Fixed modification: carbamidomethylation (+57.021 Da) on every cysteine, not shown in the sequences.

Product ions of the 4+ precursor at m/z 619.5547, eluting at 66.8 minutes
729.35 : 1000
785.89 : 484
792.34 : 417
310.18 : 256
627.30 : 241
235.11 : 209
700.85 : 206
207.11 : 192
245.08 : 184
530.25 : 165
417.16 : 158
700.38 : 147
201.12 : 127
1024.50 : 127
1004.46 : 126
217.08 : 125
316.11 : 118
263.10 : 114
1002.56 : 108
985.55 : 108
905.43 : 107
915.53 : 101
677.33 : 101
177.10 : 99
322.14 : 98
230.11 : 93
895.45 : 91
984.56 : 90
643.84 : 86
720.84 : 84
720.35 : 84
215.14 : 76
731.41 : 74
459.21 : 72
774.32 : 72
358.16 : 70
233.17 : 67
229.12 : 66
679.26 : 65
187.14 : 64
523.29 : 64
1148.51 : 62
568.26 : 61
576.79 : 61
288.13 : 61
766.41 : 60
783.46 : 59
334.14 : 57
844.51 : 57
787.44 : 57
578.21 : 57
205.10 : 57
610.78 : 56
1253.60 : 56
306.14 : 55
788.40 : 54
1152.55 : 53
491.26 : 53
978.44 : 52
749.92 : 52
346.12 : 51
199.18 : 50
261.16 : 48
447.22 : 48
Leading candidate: ITDEAFDILGFTQEEKDNVYK
Confidence: 50%
Other candidates: LTDEAFDILGFTQEEKDNVYK (prob. 50%)
I/L variants: identical fragment masses.
Observed mass: 2474.190 Da
What each peak is, assuming the first: y2 at 310.18 | y4 at 523.29 | y6 at 766.41 | y7 at 895.45 | y8 at 1024.50 | y9 at 1152.55 | y9^2 at 576.79 | y10 at 1253.60 | y10^2 at 627.30 | y12^2 at 729.35 | y13^2 at 785.89 | b2 at 215.14 | b4 at 459.21 | b5 at 530.25 | b7 at 792.34 | b8 at 905.43 | y9-NH3^2 at 568.26 | y12-H2O^2 at 720.35 | y12-NH3^2 at 720.84 | b7-H2O at 774.32 | a2 at 187.14 | int. GF-CO at 177.10 | int. DI-CO at 201.12 | int. GF at 205.10 | int. TD at 217.08 | int. DI at 229.12 | int. TQ at 230.11 | int. FD-CO at 235.11 | int. DE at 245.08 | int. FD at 263.10 | int. GFT-H2O at 288.13 | int. GFT at 306.14 | int. DEA at 316.11 | int. AFD at 334.14 | int. TDE at 346.12 | int. TDEA at 417.16 | int. AFDI at 447.22

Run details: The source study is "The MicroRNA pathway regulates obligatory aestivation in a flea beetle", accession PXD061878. The biological material was derived from Psylliodes chrysocephalus. The study asks whether the microRNA pathway regulates obligatory summer dormancy (aestivation) in the cabbage stem flea beetle. Female adults fed dsRNA against Dicer-1 and Drosha, or control dsRNA against GFP, were sampled before aestivation (5 days) and during aestivation (15 days), with controls also at 30 days. Whole-body proteomes were compared by label-free quantification. Sample details: material: whole body, adult females (pool of 4). Cleaved with trypsin. Instrument: Q Exactive (fragmentation by HCD).